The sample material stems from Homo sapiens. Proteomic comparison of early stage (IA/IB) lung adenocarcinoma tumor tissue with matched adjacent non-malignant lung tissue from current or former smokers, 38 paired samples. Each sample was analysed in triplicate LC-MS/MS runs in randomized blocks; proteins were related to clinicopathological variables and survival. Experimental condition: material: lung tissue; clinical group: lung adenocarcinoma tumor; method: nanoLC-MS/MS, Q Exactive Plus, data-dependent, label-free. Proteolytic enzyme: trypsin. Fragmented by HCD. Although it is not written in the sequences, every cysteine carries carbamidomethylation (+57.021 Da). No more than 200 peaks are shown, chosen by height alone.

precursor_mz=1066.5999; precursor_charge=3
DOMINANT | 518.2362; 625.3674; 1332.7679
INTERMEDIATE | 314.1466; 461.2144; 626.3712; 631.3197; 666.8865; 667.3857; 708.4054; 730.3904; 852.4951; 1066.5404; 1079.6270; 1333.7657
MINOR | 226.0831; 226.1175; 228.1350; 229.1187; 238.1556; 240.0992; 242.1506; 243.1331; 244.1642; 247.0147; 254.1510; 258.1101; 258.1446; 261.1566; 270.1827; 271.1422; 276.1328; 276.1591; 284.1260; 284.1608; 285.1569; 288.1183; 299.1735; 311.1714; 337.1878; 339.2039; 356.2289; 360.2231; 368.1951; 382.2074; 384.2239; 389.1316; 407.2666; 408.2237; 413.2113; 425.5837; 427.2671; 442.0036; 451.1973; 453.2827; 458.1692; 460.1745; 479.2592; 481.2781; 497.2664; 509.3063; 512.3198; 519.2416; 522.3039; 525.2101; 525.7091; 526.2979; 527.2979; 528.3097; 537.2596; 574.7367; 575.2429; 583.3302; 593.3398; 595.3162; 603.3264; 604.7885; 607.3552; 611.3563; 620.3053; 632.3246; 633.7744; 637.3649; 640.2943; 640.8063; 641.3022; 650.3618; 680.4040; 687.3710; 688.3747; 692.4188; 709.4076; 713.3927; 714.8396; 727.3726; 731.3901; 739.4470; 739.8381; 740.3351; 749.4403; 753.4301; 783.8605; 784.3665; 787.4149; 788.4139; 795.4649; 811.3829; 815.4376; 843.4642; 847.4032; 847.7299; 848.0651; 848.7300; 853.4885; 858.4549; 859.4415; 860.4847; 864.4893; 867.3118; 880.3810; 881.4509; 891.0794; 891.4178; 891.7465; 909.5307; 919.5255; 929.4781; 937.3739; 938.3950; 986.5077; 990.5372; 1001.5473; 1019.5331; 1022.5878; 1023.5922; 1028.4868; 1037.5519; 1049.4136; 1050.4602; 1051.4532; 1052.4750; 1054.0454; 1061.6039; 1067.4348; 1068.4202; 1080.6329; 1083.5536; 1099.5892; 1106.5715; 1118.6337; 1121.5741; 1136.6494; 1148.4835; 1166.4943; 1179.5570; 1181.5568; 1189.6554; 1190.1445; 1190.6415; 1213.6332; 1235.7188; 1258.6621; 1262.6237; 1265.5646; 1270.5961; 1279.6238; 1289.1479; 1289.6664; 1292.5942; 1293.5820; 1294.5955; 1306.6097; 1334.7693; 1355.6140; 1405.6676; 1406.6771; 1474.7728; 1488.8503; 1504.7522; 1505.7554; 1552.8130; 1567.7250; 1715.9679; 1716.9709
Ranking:
* [+43.0058]-AAQFGLVGAAGLGGLGVGGLGVPGVGGLGGIPPAAAAK (highly likely, 95%)
Modified residues: carbamylation on the N-terminus; Theoretical neutral mass: 3196.7721 Da; Precursor mass error: +1.8 ppm; Protein match: Elastin (ELN, P15502); Location: 698-735; Protein's organism: Homo sapiens; Order not fixed by the main ion series: A1-Q3, L15-V17, G18-L20, G21-V22, G24-V25, G27-L28, G30-I31, P33-A34, A35-K38
Annotation: 360.22 = y4, 528.31 = y6, 625.37 = y7, 795.46 = y9, 852.50 = y10, 1022.59 = y12, 1079.63 = y13, 1235.72 = y15, 1332.77 = y16, 666.89 = y16++, 1488.85 = y18, 1715.97 = y21, 314.15 = b3, 461.21 = b4, 518.24 = b5, 631.32 = b6, 730.39 = b7, 787.41 = b8, 858.45 = b9, 929.48 = b10, 986.51 = b11, 1099.59 = b12, 1213.63 = b14, 603.33 = a6, 228.14 = internal-VGA, 242.15 = internal-AGL, 254.15 = internal-GVP, 270.18 = internal-GLV, 271.14 = internal-GVGG, 276.13 = internal-QF, 285.16 = internal-GLGG, 299.17 = internal-VGAA, 311.17 = internal-GVPG, 337.19 = internal-PPAA, 368.20 = internal-PGVGG, 382.21 = internal-PAAAA, 408.22 = internal-PPAAA, 479.26 = internal-PPAAAA, 481.28 = internal-PGVGGL, 519.24 = b5 M+1, 626.37 = y7 M+1, 632.32 = b6 M+1, 667.39 = y16++ M+1, 731.39 = b7 M+1, 788.41 = b8 M+1, 1023.59 = y12 M+1, 1080.63 = y13 M+1, 1333.77 = y16 M+1, 1334.77 = y16 M+2, 1716.97 = y21 M+1